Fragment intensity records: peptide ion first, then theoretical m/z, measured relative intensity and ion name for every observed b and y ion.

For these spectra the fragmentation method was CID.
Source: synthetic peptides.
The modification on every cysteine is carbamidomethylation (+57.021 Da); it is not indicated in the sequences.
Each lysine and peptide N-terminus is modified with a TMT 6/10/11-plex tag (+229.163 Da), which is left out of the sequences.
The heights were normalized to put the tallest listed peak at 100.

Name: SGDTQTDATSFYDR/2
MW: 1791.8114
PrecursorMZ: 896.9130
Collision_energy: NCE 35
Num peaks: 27
290.15 1 y2
317.20 7 b1
374.22 9 b2
453.21 4 y3
489.25 100 b3
590.30 9 b4
600.28 7 y4
602.27 2 y10^2
652.79 2 y11^2
687.31 8 y5
710.30 1 y12^2
718.36 14 b5
788.36 7 y6
819.40 11 b6
859.39 90 y7
934.43 86 b7
974.42 4 y8
1005.47 11 b8
1075.47 6 y9
1106.52 6 b9
1193.55 3 b10
1203.53 3 y10
1304.58 27 y11
1340.62 3 b11
1476.62 2 y13
1503.68 2 b12
1618.71 8 b13

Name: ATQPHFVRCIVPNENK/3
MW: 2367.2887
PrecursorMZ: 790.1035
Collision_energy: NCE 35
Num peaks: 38
301.21 7 b1
367.21 2 y4^2
376.28 19 y1
382.72 6 b5^2
402.26 7 b2
415.73 4 y5^2
456.25 9 b6^2
465.27 2 y6^2
490.32 22 y2
505.78 6 b7^2
530.31 28 b3
583.84 20 b8^2
601.82 7 y8^2
619.36 13 y3
627.37 7 b4
663.85 7 b9^2
679.87 9 y9^2
720.39 41 b10^2
729.41 13 y10^2
733.40 11 y4
764.43 11 b5
769.93 100 b11^2
802.94 2 y11^2
818.45 4 b12^2
830.46 93 y5
871.47 6 y12^2
875.47 9 b13^2
911.49 13 b6
920.00 65 y13^2
929.53 20 y6
940.00 17 b14^2
984.03 7 y14^2
997.02 13 b15^2
1010.56 9 b7
1034.55 28 y15^2
1042.61 6 y7
1202.64 7 y8
1538.85 7 b11

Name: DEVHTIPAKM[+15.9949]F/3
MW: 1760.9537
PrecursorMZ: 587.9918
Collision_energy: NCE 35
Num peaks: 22
313.12 1 y2
345.20 2 b1
355.69 16 b4^2
406.21 56 b5^2
419.74 91 y5^2
462.75 22 b6^2
474.24 11 b2
476.28 5 y6^2
511.28 3 b7^2
526.80 7 y7^2
546.80 3 b8^2
573.31 10 b3
644.87 4 y9^2
670.38 5 y3
710.37 6 b4
725.43 4 b9^2
741.42 4 y4
811.41 4 b5
838.47 100 y5
924.50 19 b6
951.55 3 y6
1052.60 2 y7

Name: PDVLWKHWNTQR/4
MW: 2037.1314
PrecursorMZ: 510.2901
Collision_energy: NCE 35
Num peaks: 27
175.12 6 y1
303.18 2 y2
327.22 4 b1
352.68 2 y5^2
400.23 7 y7^3
404.23 8 y3
421.21 24 y6^2
442.25 52 b2
445.60 37 b7^3
462.25 17 y8^3
499.95 16 y9^3
518.27 25 y4
532.97 53 y10^3
541.32 18 b3
545.65 13 b9^3
571.31 3 y11^3
579.33 6 b10^3
599.37 100 b6^2
622.01 18 b11^3
654.40 19 b4
667.90 48 b7^2
692.88 25 y8^2
704.35 32 y5
749.42 2 y9^2
760.94 1 b8^2
840.48 2 b5
841.41 12 y6

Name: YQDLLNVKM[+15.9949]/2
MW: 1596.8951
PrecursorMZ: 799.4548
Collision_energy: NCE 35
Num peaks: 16
393.23 9 b1
521.29 10 b2
523.31 7 y2
539.31 3 y7^2
622.38 4 y3
636.32 100 b3
716.93 67 b8^2
736.42 9 y4
749.40 13 b4
849.51 7 y5
862.49 18 b5
962.59 40 y6
976.53 14 b6
1075.60 18 b7
1077.62 6 y7
1205.68 5 y8

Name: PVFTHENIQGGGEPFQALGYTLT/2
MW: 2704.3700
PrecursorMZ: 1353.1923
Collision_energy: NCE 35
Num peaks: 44
426.29 5 b2
554.28 1 y5
573.36 12 b3
667.37 3 y6
674.41 9 b4
705.37 3 b11^2
733.88 3 b12^2
738.40 2 y7
798.40 27 b13^2
811.47 14 b5
846.93 4 b14^2
866.46 4 y8
920.46 11 b15^2
940.51 18 b6
984.49 56 b16^2
1013.53 5 y9
1016.49 5 y19^2
1020.01 85 b17^2
1054.55 35 b7
1067.02 6 y20^2
1076.55 71 b18^2
1105.07 64 b19^2
1110.58 20 y10
1140.55 6 y21^2
1167.64 40 b8
1186.60 56 b20^2
1190.08 5 y22^2
1237.12 20 b21^2
1239.63 8 y11
1293.66 25 b22^2
1295.69 59 b9
1296.65 50 y12
1352.72 1 b10
1353.67 7 y13
1409.74 10 b11
1410.69 15 y14
1466.76 12 b12
1538.75 6 y15
1595.80 100 b13
1651.83 3 y16
1692.85 2 b14
1765.88 2 y17
1839.92 9 b15
1967.98 10 b16

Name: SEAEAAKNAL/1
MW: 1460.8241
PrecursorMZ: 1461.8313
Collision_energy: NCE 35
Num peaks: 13
446.24 5 b2
517.28 3 b3
646.32 16 b4
674.44 17 y4
717.36 16 b5
745.48 14 y5
788.40 18 b6
816.51 22 y6
945.56 8 y7
1016.59 23 y8
1145.66 92 b7
1259.70 100 b8
1330.74 94 b9

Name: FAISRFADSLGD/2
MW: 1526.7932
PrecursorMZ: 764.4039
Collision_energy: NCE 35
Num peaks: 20
377.24 6 b1
448.28 7 b2
476.28 2 b6^2
511.80 3 b7^2
561.36 7 b3
569.32 100 b8^2
577.25 1 y6
612.83 16 b9^2
648.39 4 b4
669.37 18 b10^2
697.89 18 b11^2
724.31 1 y7
804.49 2 b5
880.42 2 y8
967.45 6 y9
1022.60 1 b7
1080.53 5 y10
1137.63 2 b8
1151.57 8 y11
1224.66 1 b9

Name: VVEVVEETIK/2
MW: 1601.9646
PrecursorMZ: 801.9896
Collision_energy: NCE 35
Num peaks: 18
329.24 50 b1
376.28 63 y1
428.31 37 b2
489.36 29 y2
557.35 100 b3
590.41 64 y3
656.42 90 b4
719.45 55 y4
755.49 73 b5
848.49 74 y5
884.53 59 b6
947.56 94 y6
1013.57 56 b7
1046.63 70 y7
1114.62 31 b8
1175.67 61 y8
1227.70 6 b9
1274.74 95 y9

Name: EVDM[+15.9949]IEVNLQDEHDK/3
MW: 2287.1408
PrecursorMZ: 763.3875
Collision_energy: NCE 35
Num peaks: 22
314.68 33 y3^2
376.28 100 y1
436.72 17 y5^2
491.30 83 y2
557.29 33 y7^2
573.31 67 b3
614.31 50 y8^2
628.36 67 y3
663.85 67 y9^2
720.34 67 b4
833.43 33 b5
858.43 33 y12^2
872.43 83 y5
899.43 33 b13^2
956.94 67 b14^2
962.47 67 b6
965.47 17 y14^2
1000.49 33 y6
1061.54 33 b7
1113.57 17 y7
1175.58 17 b8
1227.62 17 y8